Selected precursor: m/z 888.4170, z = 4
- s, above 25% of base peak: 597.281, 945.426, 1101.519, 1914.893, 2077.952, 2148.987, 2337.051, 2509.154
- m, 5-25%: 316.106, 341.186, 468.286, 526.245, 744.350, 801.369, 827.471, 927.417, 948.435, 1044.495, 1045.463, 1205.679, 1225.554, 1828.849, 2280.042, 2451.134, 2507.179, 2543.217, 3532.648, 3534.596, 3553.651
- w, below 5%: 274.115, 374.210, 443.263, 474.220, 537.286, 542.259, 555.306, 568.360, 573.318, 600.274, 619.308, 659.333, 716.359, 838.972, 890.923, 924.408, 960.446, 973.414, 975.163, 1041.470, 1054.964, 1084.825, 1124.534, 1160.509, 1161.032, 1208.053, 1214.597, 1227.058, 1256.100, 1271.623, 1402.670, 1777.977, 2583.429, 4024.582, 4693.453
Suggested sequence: unidentified
Observed mass: 3549.639 Da

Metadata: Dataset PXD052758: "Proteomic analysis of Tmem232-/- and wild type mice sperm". The sample material stems from Mus musculus. Sample conditions: material: sperm from caudal epididymis; time: 8 weeks old; multiplexed genotypes: Tmem232 knockout and wild type. The proteins underwent trypsin digestion. Instrument for these spectra: timsTOF Pro. The software merged each recognised isotope cluster into one peak at charge 1.